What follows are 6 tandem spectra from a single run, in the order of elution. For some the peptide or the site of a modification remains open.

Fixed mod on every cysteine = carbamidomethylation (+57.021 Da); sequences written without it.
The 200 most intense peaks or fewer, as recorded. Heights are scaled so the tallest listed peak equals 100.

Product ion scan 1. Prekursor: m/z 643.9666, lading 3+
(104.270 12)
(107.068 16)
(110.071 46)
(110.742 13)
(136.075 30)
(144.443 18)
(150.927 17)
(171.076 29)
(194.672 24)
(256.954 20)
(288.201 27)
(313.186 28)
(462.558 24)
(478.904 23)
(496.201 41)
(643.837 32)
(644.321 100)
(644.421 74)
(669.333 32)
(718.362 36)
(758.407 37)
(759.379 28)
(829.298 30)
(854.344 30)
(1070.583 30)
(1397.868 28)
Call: no confident match
Precursor neutral mass: 1928.878 Da

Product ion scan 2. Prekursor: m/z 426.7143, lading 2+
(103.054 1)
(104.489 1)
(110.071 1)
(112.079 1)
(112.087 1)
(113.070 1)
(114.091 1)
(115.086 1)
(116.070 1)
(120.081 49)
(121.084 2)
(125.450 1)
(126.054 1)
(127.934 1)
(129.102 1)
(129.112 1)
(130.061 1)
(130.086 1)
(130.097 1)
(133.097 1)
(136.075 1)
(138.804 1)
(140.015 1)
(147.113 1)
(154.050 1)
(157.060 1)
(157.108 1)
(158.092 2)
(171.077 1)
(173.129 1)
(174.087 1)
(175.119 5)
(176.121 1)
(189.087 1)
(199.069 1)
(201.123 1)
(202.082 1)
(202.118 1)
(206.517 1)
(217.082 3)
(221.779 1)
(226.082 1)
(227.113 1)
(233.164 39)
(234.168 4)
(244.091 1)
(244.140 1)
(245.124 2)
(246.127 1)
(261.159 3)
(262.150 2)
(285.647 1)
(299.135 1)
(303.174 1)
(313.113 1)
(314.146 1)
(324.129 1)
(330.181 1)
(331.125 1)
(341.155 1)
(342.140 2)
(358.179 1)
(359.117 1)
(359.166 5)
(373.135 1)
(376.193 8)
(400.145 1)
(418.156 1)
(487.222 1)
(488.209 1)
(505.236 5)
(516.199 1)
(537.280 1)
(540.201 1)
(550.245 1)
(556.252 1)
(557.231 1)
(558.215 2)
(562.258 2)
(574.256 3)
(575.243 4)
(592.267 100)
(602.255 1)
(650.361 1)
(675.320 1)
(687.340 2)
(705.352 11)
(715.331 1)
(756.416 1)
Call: FISDQSR (confidence 0.45); else FLSDQSR (confidence 0.45)
The sequence fits with Ile and with Leu.
Precursor neutral mass: 851.414 Da
Fragment annotation, assuming the first: 175.119: y1; 262.150: y2; 505.236: y4; 592.267: y5; 705.352: y6; 261.159: b2; 157.108: y1-H2O; 158.092: y1-NH3; 244.140: y2-H2O; 245.124: y2-NH3; 487.222: y4-H2O; 488.209: y4-NH3; 575.243: y5-NH3; 687.340: y6-H2O; 330.181: b3-H2O; 233.164: a2; 173.129: int. IS-CO; 201.123: int. IS; 244.091: int. DQ; 313.113: int. SDQ-H2O; 331.125: int. SDQ; 418.156: int. SDQS; 112.087: imm R-NH3; 120.081: imm F; 129.112: imm R; 121.084: imm F isotope; 176.121: y1 isotope; 234.168: a2 isotope; 246.127: y2-NH3 isotope

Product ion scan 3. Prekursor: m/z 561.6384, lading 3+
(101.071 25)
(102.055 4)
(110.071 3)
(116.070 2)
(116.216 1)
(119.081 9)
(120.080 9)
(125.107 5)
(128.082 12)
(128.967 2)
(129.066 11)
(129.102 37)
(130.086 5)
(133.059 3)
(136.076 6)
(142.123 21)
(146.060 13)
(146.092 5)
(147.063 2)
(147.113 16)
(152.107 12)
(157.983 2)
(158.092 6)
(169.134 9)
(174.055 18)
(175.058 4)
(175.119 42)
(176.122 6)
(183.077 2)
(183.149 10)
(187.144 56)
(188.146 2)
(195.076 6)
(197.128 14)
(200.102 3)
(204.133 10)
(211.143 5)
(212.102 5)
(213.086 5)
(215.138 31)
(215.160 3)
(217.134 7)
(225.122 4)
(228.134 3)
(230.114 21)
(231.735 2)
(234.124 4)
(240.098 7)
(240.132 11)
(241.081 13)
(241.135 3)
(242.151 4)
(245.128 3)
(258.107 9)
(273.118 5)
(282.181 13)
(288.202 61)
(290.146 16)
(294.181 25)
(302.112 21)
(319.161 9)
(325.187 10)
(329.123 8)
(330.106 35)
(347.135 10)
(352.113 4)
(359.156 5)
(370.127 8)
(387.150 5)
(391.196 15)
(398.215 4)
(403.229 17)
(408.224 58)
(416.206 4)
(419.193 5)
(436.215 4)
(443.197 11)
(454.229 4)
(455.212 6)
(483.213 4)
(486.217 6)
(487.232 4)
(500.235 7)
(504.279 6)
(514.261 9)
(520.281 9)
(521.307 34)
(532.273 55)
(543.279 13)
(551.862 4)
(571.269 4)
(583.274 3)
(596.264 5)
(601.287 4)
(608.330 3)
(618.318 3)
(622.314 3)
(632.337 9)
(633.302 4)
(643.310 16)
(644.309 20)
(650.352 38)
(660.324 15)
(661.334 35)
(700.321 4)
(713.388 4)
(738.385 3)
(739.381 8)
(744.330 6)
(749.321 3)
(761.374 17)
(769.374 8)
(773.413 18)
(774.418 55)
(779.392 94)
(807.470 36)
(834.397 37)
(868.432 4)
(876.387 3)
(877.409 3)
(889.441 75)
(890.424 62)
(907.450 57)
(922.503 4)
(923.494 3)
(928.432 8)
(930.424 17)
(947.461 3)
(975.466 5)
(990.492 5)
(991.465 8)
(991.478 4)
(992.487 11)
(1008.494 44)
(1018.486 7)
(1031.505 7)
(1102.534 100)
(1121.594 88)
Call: no confident match
Precursor neutral mass: 1681.893 Da

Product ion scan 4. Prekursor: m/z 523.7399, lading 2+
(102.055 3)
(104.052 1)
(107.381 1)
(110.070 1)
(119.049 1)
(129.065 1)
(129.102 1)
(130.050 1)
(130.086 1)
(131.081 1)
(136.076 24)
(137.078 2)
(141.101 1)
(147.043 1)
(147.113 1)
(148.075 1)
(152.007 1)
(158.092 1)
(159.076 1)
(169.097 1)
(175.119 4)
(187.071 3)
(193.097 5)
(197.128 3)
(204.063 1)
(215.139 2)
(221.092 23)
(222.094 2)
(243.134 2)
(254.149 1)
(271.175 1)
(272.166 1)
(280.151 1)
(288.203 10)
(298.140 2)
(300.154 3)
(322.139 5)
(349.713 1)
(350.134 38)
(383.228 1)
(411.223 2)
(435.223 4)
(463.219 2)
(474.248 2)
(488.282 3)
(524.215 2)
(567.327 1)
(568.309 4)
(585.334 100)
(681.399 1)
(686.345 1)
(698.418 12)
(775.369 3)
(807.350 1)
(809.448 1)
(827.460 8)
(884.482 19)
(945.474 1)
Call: not identified
Precursor neutral mass: 1045.465 Da

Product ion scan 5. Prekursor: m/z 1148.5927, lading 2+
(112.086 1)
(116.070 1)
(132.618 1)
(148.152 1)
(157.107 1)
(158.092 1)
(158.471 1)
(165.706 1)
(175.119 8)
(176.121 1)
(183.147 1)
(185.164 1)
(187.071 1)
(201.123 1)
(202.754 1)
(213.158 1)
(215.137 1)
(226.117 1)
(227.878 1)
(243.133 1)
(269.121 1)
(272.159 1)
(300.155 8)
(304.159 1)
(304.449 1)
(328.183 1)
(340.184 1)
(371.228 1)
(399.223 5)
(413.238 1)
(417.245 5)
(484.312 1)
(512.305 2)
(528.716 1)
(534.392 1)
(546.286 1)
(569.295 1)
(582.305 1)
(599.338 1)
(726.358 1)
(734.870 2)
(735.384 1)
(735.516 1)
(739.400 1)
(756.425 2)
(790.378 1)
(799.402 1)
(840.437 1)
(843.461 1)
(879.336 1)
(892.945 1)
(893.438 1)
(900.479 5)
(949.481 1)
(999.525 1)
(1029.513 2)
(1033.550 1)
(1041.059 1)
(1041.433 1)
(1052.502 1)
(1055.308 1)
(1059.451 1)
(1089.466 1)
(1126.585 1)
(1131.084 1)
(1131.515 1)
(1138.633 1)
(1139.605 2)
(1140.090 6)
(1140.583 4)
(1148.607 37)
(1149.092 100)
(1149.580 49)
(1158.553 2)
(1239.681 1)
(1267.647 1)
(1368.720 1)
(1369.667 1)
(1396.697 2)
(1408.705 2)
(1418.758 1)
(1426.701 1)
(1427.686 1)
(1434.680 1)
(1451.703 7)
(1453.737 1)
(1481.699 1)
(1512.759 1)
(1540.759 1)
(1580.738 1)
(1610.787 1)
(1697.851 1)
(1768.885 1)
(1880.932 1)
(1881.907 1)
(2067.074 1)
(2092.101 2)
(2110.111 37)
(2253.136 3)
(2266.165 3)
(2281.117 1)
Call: unidentified
Precursor neutral mass: 2295.171 Da

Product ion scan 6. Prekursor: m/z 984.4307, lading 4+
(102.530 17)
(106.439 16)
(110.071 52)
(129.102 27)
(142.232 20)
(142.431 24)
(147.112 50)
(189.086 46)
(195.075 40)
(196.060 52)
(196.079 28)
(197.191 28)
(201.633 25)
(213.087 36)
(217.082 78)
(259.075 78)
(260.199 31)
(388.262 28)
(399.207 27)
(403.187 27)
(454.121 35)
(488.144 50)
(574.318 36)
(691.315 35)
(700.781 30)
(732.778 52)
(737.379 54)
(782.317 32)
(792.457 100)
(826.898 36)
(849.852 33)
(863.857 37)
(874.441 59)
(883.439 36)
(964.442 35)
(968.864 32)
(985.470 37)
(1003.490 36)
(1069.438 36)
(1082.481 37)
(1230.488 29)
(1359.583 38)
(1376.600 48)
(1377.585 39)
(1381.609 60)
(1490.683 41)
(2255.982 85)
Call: EM(ox)GDGLQSAGHHMDVYASSIDDILEDEEHYADQLK (confidence 0.60)
Precursor neutral mass: 3933.694 Da
Fragment annotation: 147.112: y1; 260.199: y2; 388.262: y3; 574.318: y5; 737.379: y6; 874.441: y7; 1003.490: y8; 1376.600: y11; 129.102: y1-H2O; 1359.583: y11-NH3; 964.442: y16-H2O^2; 213.087: b2-CH4SO; 259.075: b2-H2O; 488.144: b5-H2O; 732.778: b14-H2O^2; 782.317: b15-H2O^2; 863.857: b16-H2O^2; 403.187: int. AGHH; 110.071: imm H

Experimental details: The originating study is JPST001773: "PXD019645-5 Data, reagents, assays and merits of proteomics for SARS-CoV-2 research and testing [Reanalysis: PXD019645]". Peptides were generated by digestion with trypsin. Run on Orbitrap Fusion Lumos.